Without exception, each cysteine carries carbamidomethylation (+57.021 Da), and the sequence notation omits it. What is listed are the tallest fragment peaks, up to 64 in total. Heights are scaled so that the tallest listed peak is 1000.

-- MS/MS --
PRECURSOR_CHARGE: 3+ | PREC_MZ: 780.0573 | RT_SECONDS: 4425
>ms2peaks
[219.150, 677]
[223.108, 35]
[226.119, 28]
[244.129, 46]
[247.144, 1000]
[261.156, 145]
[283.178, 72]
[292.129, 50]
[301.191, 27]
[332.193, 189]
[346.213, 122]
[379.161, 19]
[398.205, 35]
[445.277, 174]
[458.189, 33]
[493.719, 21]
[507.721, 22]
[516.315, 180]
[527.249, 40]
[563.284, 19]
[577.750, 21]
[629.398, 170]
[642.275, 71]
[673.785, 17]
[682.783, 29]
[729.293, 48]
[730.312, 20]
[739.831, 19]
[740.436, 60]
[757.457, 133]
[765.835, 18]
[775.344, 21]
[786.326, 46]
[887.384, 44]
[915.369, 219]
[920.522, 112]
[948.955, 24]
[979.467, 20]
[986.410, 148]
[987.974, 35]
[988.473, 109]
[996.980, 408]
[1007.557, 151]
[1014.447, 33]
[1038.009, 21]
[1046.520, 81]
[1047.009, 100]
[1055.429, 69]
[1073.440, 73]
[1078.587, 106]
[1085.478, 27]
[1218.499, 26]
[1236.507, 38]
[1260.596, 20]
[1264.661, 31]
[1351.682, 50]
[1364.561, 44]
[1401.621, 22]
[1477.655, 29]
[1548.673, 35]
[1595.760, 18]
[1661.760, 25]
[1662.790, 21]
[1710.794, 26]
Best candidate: VFVPGKDEDSGEASYQLALANK 0.99
Calculated monoisotopic mass: 2337.1489 Da; Share of listed intensity explained: 75%; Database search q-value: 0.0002; From protein: Serpin domain-containing protein (RvY_01056-1, A0A1D1UL25); Protein positions: 84-105; Organism: Ramazzottius varieornatus; Neutral mass: 2337.150 Da; Order taken from the database: V1-F2, P4-K6, E8-D9, G11-E12, N21-K22
Peak annotations: 219.15 -> a2, 244.13 -> y2-NH3, 247.14 -> b2, 261.16 -> y2, 283.18 -> internal-PGK, 292.13 -> internal-YQ, 332.19 -> y3, 346.21 -> b3, 379.16 -> internal-SYQ, 398.21 -> internal-PGKD, 445.28 -> y4, 516.32 -> y5, 527.25 -> internal-PGKDE, 629.40 -> y6, 642.28 -> internal-PGKDED, 740.44 -> y7-NH3, 757.46 -> y7, 920.52 -> y8, 987.97 -> y19-H2O++, 988.47 -> y19-NH3++, 996.98 -> y19++, 1007.56 -> y9, 1038.01 -> y20-NH3++, 1046.52 -> y20++, 1078.59 -> y10, 1264.66 -> y12, 1351.68 -> y13, 1401.62 -> b14-NH3, 1595.76 -> y15, 1710.79 -> y16

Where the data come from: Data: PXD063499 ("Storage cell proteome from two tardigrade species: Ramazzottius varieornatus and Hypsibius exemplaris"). The study's record names Ramazzottius varieornatus and Hypsibius exemplaris. Sample conditions: material: storage cells; treatment: starved 48 h. The peptides result from digestion with trypsin. Tandem mass spectra were obtained on Orbitrap Exploris 480 by means of HCD fragmentation.